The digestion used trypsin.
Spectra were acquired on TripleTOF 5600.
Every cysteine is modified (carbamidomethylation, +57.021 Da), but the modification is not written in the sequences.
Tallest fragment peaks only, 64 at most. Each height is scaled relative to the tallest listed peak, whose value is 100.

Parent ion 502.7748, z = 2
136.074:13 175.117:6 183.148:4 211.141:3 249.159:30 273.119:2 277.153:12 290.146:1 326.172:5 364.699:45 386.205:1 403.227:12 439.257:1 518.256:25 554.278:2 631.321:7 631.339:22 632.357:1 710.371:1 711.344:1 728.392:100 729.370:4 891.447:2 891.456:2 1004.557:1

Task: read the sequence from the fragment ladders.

The precursor's neutral mass is 1003.535 Da, given m/z 502.7748 and charge 2+.

y series, reading in from the C-terminus, initial value water plus a proton (19.018):
y1 175.117: +156.099 = R
y2 290.146: +115.029 = D
y3 403.227: +113.081 = L/I
y4 518.256: +115.029 = D
y5 631.339: +113.083 = L/I
y6 728.392: +97.053 = P
y7 891.456: +163.064 = Y
Beyond the last y ion, up to the whole peptide (MH+): 113.09 = L/I

The match is the peptide LYPLDLDR. Its calculated mass is 1003.534 Da. Note that the steps do not separate L from I.

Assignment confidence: confident, 99%
Peaks accounted for:
Imm-Y 136.074
y1 175.117
int. PL-CO 183.148
int. PL 211.141
a2 249.159
y2-NH3 273.119
b2 277.153
y2 290.146
int. PLD 326.172
y6^2+ 364.699
y3-NH3 386.205
y3 403.227
int. PLDL 439.257
y4 518.256
int. PLDLD 554.278
y5 631.339
y6-H2O 710.371
y6 728.392
y7 891.456